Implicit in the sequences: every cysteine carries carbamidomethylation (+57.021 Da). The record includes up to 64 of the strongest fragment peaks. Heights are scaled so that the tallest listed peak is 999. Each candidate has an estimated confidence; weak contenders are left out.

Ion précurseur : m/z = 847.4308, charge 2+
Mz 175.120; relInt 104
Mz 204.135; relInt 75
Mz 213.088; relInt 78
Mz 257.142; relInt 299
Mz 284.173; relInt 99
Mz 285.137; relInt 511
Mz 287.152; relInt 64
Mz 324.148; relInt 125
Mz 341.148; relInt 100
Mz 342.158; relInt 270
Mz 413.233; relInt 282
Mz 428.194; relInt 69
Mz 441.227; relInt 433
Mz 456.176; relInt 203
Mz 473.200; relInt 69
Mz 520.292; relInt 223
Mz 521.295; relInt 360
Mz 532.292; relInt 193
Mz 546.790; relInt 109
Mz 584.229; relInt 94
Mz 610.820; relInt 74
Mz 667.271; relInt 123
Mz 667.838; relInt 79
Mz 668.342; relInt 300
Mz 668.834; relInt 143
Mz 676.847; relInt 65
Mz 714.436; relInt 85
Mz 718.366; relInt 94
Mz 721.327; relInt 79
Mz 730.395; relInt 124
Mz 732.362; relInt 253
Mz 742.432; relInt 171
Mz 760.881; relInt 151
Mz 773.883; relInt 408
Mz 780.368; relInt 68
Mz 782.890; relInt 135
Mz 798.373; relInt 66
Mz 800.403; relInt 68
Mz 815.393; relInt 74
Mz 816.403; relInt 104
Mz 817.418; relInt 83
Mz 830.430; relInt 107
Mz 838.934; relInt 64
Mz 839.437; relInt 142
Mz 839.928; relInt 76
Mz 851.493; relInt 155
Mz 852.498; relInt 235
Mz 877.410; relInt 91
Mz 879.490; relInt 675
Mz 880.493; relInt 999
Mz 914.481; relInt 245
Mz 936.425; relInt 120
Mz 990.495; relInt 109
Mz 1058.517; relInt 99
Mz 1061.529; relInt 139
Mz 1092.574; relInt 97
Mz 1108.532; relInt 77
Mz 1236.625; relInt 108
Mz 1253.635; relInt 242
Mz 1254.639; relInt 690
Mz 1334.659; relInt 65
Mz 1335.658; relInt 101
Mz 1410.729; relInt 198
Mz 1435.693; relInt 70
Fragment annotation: y2 at 284.17 | y7 at 800.40 | y12 at 1253.64 | b2 at 285.14 | b3 at 342.16 | b4 at 441.23 | y13-NH3++ at 668.34 | b3-H2O at 324.15 | a2 at 257.14 | a4 at 413.23
Top hit: HFGVPVGAEWTGTAHK
Confidence: moderate

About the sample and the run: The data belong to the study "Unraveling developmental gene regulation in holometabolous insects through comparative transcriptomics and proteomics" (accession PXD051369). Taxon: Bombyx mori. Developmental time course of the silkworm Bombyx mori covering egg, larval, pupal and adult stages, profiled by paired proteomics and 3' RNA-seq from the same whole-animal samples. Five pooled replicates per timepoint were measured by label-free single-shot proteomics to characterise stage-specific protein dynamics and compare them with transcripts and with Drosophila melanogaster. The sample: material: whole animal; time: egg, freshly laid (white); stage: egg. Cleaved with trypsin. The instrument was Orbitrap Exploris 480, and the fragmentation method was HCD.